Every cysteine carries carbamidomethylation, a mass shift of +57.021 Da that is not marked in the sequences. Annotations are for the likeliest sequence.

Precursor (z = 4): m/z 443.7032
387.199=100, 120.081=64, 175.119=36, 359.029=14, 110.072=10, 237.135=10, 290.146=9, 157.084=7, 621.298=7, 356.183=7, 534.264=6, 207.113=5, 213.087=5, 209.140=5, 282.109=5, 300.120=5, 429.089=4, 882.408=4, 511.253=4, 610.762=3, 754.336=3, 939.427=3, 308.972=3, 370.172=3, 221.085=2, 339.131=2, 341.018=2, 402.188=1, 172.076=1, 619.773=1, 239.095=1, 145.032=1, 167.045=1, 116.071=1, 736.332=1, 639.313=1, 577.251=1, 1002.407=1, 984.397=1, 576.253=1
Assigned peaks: 175.12 is y1, 290.15 is y2, 387.20 is y3, 534.26 is y4, 621.30 is y5, 736.33 is y6, 237.14 is b2, 511.25 is b4, 639.31 is b5, 754.34 is b6, 882.41 is b7, 939.43 is b8, 576.25 is b10²⁺, 619.77 is b11²⁺, 370.17 is y3-NH3, 356.18 is b3-H2O, 610.76 is b11-H2O²⁺, 209.14 is a2, 213.09 is internal PD, 282.11 is internal PDS-H2O, 300.12 is internal PDS, 110.07 is H immonium, 120.08 is F immonium
Assignment: HVHHQDQGPDSFPDR (almost certain, 99%)
Chemical formula: C75H106N26O25
Precursor mass error: +0.8 ppm
Organism: Homo sapiens
Measured neutral mass: 1770.784 Da

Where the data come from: The sample derives from Homo sapiens. Protein digestion was performed with trypsin. Fragmentation | HCD.